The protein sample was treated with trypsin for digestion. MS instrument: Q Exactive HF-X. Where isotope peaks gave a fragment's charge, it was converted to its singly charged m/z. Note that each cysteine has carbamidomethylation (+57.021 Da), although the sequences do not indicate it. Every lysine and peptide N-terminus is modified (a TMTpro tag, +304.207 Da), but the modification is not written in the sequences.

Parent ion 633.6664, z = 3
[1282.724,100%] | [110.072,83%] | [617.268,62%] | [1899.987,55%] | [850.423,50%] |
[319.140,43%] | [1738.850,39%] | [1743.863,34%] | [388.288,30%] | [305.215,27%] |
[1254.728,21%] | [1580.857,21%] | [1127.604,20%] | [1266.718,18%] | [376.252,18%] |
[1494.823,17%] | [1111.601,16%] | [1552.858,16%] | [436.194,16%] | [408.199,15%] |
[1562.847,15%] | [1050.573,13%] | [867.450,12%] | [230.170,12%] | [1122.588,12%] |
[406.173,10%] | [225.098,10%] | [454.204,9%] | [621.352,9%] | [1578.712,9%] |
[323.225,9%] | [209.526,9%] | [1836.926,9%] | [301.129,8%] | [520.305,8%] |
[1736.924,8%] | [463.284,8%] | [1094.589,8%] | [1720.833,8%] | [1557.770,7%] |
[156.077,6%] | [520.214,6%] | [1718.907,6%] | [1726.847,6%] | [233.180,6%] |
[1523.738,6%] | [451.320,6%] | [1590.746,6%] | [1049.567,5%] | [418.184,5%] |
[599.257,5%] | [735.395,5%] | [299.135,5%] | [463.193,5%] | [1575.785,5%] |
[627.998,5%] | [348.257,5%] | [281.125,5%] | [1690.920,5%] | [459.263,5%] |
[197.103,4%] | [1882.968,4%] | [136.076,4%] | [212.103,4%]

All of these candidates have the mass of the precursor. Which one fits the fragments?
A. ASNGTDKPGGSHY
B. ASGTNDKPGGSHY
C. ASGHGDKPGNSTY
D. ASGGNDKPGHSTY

Option B: ASGTNDKPGGSHY.

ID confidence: 99%
Ions assigned: 319.14 y(2); 406.17 y(3); 463.19 y(4); 520.21 y(5); 617.27 y(6); 1049.57 y(7); 1523.74 y(12); 376.25 b(1); 463.28 b(2); 520.31 b(3); 621.35 b(4); 735.40 b(5); 850.42 b(6); 1282.72 b(7); 1580.86 b(11); 301.13 y(2)-H2O; 599.26 y(6)-H2O; 1562.85 b(11)-H2O; 348.26 a(1); 1254.73 a(7); 1552.86 a(11); 197.10 int SH-CO; 212.10 int PGG; 225.10 int SH; 299.14 int PGGS; 436.19 int PGGSH; 110.07 immonium H; 136.08 immonium Y; 305.22 cleaved tag